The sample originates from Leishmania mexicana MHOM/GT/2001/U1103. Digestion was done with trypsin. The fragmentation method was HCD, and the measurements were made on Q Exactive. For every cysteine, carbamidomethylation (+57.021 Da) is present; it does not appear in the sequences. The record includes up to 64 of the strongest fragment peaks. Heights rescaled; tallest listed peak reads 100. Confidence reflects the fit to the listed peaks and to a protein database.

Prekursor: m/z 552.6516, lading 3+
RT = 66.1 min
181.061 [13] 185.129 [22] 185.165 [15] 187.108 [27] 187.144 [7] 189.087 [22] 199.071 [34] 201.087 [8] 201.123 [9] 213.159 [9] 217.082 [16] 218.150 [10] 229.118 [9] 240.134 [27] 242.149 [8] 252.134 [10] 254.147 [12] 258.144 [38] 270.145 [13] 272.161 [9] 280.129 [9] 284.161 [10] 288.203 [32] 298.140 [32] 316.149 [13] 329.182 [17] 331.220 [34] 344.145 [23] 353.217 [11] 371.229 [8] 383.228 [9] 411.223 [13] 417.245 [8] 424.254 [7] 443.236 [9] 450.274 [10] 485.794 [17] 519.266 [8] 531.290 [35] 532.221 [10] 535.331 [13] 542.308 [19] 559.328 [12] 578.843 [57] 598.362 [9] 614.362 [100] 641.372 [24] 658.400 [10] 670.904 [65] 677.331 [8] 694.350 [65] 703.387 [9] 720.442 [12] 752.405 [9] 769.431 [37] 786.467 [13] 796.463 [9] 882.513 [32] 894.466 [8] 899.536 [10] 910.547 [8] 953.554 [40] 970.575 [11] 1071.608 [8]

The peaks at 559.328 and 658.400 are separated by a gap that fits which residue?
The two peaks differ by 99.072; this matches valine (V), residue mass 99.068.

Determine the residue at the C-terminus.
Arginine, R.

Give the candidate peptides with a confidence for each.
#1 ESVLASVALQVVERR - 99%

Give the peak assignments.
internal-LA = 185.129; internal-VL-CO = 185.165; internal-SV = 187.108; a2 = 189.087; b2-H2O = 199.071; internal-VE-CO = 201.123; internal-VL = 213.159; b2 = 217.082; internal-VE = 229.118; internal-ASV-H2O = 240.134; internal-LQ = 242.149; internal-ASV = 258.144; internal-LAS = 272.161; b3-H2O = 298.140; b3 = 316.149; internal-ASVA = 329.182; y2 = 331.220; internal-SVLA = 371.229; b4-H2O = 411.223; y3-NH3 = 443.236; y7 2+ = 450.274; y8 2+ = 485.794; y9 2+ = 535.331; y4-NH3 = 542.308; y4 = 559.328; y10 2+ = 578.843; y11 2+ = 614.362; y5-NH3 = 641.372; y5 = 658.400; y12 2+ = 670.904; y13 2+ = 720.442; y6-NH3 = 769.431; y6 = 786.467; y7-NH3 = 882.513; y7 = 899.536; y8-NH3 = 953.554; y8 = 970.575
Another precursor seems to contribute: STIDDIDSLYNEIR, charge 3, m/z 551.94; its peaks: y2 = 288.203; y3 = 417.245; y4 = 531.290; b5 = 532.221; y5 = 694.350; y7 = 894.466